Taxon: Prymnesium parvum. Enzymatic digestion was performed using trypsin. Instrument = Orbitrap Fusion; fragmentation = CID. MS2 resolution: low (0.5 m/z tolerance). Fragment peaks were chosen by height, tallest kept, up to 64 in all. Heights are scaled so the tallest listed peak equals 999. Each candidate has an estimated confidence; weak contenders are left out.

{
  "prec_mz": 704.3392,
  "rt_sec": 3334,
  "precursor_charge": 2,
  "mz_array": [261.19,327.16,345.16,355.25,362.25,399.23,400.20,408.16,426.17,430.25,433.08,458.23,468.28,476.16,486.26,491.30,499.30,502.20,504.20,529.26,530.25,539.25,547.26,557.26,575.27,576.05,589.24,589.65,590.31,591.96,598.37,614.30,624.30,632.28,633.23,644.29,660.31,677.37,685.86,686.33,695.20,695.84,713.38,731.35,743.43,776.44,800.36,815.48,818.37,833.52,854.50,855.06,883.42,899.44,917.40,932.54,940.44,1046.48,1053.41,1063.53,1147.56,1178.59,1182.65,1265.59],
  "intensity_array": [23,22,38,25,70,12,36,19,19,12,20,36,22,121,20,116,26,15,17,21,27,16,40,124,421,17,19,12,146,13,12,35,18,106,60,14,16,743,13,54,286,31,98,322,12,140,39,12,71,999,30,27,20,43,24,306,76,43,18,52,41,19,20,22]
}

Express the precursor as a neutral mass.
The value is 1406.664 Da, the product of (m/z − 1.00728) and 2.

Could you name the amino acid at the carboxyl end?
Lysine (K)

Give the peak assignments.
261.19 [y3], 327.16 [b4-H2O], 362.25 [y4], 458.23 [b5-H2O], 476.16 [b5], 491.30 [y5], 547.26 [a6], 557.26 [b6-H2O], 575.27 [b6], 590.31 [y6], 614.30 [b7-H2O], 632.28 [b7], 677.37 [y7], 695.20 [parent-H2O²⁺], 713.38 [b8-H2O], 731.35 [b8], 776.44 [y8], 800.36 [b9-H2O], 818.37 [b9], 833.52 [y9], 899.44 [b10-H2O], 917.40 [b10], 932.54 [y10], 1063.53 [y11], 1147.56 [b12], 1265.59 [y13]

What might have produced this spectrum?
AASDMVGVSVETGGK (99%)

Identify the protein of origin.
Chloroplast light harvesting protein (AB1Y20_023209, A0AB34JGA7), residues 29 to 43.

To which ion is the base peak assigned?
Peak m/z 833.52 -> y9: the last 9 residues (GVSVETGGK), charge 1+.